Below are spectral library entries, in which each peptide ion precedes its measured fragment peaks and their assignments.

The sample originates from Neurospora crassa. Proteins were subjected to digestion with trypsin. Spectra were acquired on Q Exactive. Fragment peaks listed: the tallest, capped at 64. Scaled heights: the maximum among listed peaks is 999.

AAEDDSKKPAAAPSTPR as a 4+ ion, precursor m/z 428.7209
101.072 / 72,
102.056 / 225 immonium E,
110.072 / 337,
112.088 / 70 immonium R-NH3,
115.087 / 629 a_2,
116.071 / 49,
120.081 / 83,
127.087 / 52,
129.103 / 999,
130.087 / 68,
136.062 / 120,
136.076 / 205,
141.103 / 104,
143.082 / 368 b_2,
155.082 / 195,
155.118 / 66,
157.098 / 62,
157.134 / 88,
158.092 / 64 y_1-NH3,
169.097 / 122,
173.093 / 231,
175.119 / 331 y_1,
199.072 / 66,
201.087 / 138,
207.114 / 81,
208.954 / 77,
212.140 / 57,
216.135 / 107,
227.067 / 98,
235.108 / 51,
240.135 / 105 int(PAA),
255.146 / 209 y_2-NH3,
261.146 / 56,
272.172 / 222 y_2,
279.157 / 371 y_5 2+,
311.172 / 109 int(PAAA),
329.192 / 58,
341.019 / 52,
359.029 / 386,
360.200 / 179,
371.696 / 100,
373.220 / 129 y_3,
399.210 / 64,
412.227 / 54,
416.229 / 70,
424.233 / 71,
439.271 / 67,
460.253 / 545 y_4,
470.237 / 62,
471.235 / 81,
489.243 / 173,
513.253 / 56 b_16 3+,
521.281 / 60,
539.295 / 111 y_5-H2O,
556.279 / 55,
557.306 / 755 y_5,
567.365 / 68,
628.345 / 66 y_6,
645.333 / 122,
654.388 / 58,
699.383 / 68 y_7,
742.386 / 479,
867.467 / 151 y_9,
884.452 / 70
Conf.: confident